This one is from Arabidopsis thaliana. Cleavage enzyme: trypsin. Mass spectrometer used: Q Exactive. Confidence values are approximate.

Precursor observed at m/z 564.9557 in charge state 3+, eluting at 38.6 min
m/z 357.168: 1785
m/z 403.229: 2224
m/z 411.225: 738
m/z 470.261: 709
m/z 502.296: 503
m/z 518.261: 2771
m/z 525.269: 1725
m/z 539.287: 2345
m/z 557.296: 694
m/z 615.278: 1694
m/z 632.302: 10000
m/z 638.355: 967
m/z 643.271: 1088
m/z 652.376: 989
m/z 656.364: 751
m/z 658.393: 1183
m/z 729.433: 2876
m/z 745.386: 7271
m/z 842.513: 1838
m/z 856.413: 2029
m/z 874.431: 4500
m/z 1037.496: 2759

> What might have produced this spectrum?
1) VQELSVYEINDLDR, probability 0.99

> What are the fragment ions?
632.30 is y5; 745.39 is y6; 874.43 is y7; 518.26 is y4; 1037.50 is y8; 539.29 is b5-H2O; 403.23 is y3; 856.41 is y7-H2O; 615.28 is y5-NH3; 638.36 is b6-H2O; 656.36 is b6; 470.26 is b4; 557.30 is b5

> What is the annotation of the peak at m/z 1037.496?
The signal at m/z 1037.496 corresponds to y8, namely the last 8 residues (YEINDLDR), charge 1+.

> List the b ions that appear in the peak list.
b4, b5 and b6.